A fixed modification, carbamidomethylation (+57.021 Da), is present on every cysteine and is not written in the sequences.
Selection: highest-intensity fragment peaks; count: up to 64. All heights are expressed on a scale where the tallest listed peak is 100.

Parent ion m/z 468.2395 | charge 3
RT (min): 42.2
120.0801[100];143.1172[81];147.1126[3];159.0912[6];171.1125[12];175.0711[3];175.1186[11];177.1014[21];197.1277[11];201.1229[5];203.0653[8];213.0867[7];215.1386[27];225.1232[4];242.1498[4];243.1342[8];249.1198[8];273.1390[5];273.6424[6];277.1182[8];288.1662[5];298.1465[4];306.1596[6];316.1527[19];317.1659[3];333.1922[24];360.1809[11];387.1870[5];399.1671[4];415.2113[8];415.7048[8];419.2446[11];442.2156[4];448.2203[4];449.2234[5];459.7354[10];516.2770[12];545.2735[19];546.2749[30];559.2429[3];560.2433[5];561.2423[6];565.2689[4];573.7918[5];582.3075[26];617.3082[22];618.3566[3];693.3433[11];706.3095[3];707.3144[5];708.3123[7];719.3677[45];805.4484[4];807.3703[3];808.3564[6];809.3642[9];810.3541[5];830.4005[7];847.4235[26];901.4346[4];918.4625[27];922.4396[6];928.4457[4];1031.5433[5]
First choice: unassigned
Observed mass: 1401.697 Da

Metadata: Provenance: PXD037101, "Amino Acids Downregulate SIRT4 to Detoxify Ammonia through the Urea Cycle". The sample was obtained from Mus musculus. For digestion, trypsin was used. Instrument = Orbitrap Fusion Lumos; fragmentation = HCD.